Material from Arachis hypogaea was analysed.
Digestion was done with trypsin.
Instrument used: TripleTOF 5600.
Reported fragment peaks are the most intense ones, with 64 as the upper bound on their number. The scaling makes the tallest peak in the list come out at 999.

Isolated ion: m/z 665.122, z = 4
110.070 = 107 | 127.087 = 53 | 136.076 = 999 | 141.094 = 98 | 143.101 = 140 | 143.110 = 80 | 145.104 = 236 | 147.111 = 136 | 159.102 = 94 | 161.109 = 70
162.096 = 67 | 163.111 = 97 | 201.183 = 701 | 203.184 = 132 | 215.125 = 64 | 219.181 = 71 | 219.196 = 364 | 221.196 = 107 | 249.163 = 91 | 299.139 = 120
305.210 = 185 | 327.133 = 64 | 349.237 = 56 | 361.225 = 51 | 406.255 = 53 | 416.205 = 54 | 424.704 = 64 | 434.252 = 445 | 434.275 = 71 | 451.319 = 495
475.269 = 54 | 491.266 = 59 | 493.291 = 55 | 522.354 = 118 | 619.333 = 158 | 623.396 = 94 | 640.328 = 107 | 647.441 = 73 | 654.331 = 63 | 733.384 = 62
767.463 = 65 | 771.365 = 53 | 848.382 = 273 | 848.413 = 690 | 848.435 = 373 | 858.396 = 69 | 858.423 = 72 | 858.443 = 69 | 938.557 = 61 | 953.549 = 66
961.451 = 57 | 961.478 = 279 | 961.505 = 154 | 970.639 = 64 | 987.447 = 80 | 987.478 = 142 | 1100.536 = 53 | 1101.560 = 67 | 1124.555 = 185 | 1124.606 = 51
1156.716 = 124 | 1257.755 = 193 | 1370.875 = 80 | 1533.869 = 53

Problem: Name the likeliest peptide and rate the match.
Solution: (+304.21)-EGQNDIYYITGESK(+304.21)K(+304.21)
Assignment confidence: confident
Close rivals: -

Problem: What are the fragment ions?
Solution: 451.319 y1 | 970.639 y3 | 1156.716 y5 | 1257.755 y6 | 767.463 y8++ | 434.252 b1 | 619.333 b3 | 733.384 b4 | 848.413 b5 | 961.478 b6 | 1124.555 b7 | 406.255 a1 | 136.076 immonium Y

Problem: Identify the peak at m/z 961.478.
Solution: Assignment for m/z 961.478: b6, i.e. the first 6 residues (EGQNDI), charge 1+.

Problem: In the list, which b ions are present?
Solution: b1, b3, b4, b5, b6 and b7.